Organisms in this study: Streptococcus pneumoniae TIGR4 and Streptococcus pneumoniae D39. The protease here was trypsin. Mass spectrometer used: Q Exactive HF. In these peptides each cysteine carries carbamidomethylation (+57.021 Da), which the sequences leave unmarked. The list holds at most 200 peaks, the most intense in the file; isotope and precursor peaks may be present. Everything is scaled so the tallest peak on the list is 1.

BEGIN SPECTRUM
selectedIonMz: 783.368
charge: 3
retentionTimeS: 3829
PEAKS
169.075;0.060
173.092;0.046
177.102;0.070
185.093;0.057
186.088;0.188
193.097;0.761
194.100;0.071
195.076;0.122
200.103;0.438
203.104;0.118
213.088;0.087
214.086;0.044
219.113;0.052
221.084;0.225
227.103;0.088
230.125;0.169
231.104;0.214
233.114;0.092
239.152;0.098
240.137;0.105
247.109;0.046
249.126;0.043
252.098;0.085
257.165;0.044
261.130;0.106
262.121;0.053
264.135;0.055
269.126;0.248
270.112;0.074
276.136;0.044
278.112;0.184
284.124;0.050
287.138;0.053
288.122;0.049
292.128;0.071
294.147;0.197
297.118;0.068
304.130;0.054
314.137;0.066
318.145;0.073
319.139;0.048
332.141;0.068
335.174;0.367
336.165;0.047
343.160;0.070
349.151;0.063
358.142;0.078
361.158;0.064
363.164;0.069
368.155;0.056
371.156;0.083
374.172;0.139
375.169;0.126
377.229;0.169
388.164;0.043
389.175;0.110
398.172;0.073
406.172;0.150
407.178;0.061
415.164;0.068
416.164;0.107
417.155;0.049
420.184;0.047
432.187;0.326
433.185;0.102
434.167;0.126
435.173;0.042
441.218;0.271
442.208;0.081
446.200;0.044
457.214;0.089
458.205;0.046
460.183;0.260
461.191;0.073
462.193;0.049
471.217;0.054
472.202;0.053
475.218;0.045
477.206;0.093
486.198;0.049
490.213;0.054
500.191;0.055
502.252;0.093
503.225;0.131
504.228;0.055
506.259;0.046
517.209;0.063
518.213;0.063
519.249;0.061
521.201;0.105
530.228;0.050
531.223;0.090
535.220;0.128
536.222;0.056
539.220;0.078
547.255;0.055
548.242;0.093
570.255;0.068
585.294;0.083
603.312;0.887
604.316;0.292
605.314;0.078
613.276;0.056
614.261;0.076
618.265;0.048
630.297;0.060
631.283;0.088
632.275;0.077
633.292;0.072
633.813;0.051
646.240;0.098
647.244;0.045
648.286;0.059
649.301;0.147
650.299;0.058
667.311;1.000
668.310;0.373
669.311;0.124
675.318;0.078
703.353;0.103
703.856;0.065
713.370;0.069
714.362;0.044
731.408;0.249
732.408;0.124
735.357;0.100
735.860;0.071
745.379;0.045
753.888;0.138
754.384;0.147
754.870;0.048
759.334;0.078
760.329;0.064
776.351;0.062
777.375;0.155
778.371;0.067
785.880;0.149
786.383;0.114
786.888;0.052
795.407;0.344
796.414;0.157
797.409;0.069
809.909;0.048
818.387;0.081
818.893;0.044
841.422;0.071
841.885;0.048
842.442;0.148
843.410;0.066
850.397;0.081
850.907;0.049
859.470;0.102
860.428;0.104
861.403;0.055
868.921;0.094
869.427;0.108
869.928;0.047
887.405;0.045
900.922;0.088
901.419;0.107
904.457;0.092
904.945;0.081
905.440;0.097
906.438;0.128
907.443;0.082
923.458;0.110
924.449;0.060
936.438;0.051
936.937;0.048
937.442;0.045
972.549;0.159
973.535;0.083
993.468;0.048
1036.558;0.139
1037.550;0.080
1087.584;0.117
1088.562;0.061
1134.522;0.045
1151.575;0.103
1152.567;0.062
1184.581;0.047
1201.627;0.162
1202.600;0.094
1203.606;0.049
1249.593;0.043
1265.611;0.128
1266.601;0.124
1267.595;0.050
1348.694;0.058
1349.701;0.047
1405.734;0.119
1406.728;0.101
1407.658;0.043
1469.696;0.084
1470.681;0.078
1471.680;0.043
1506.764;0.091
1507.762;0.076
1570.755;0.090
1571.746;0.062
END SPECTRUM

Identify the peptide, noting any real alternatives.
AAGYNATETGFNDLQKPEFM(ox)K [99%]

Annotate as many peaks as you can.
294.15 is y2 | 441.22 is y3 | 570.26 is y4 | 667.31 is y5 | 795.41 is y6 | 923.46 is y7 | 1036.56 is y8 | 1151.58 is y9 | 1265.61 is y10 | 1469.70 is y12 | 735.36 is y12^2 | 1570.76 is y13 | 785.88 is y13^2 | 850.40 is y14^2 | 900.92 is y15^2 | 936.44 is y16^2 | 993.47 is y17^2 | 200.10 is b3 | 363.16 is b4 | 477.21 is b5 | 548.24 is b6 | 649.30 is b7 | 276.14 is y2-18 | 506.26 is y4-64 | 603.31 is y5-64 | 731.41 is y6-64 | 859.47 is y7-64 | 906.44 is y7-17 | 972.55 is y8-64 | 1348.69 is y11-64 | 703.35 is y12-64^2 | 1506.76 is y13-64 | 841.89 is y14-17^2 | 868.92 is y15-64^2 | 460.18 is b5-17 | 530.23 is b6-18 | 531.22 is b6-17 | 631.28 is b7-18 | 632.28 is b7-17 | 777.38 is prec-18^3 | 292.13 is int. AGY | 319.14 is int. GFN | 343.16 is int. NDL | 349.15 is int. YNA | 374.17 is int. PEF | 406.17 is int. AGYN | 420.18 is int. TGFN | 434.17 is int. GFND | 471.22 is int. NDLQ | 407.18 is int. AGYN isotope | 435.17 is int. GFND isotope | 461.19 is b5-17 isotope | 604.32 is y5-64 isotope | 605.31 is y5-64 2nd isotope | 650.30 is b7 isotope | 668.31 is y5 isotope | 669.31 is y5 2nd isotope | 703.86 is y12-64^2 isotope | 732.41 is y6-64 isotope | 735.86 is y12^2 isotope | 786.38 is y13^2 isotope | 786.89 is y13^2 2nd isotope | 796.41 is y6 isotope | 869.43 is y15-64^2 isotope | 869.93 is y15-64^2 2nd isotope | 901.42 is y15^2 isotope | 907.44 is y7-17 isotope | 936.94 is y16^2 isotope | 937.44 is y16^2 2nd isotope | 1349.70 is y11-64 isotope | 1507.76 is y13-64 isotope | 1571.75 is y13 isotope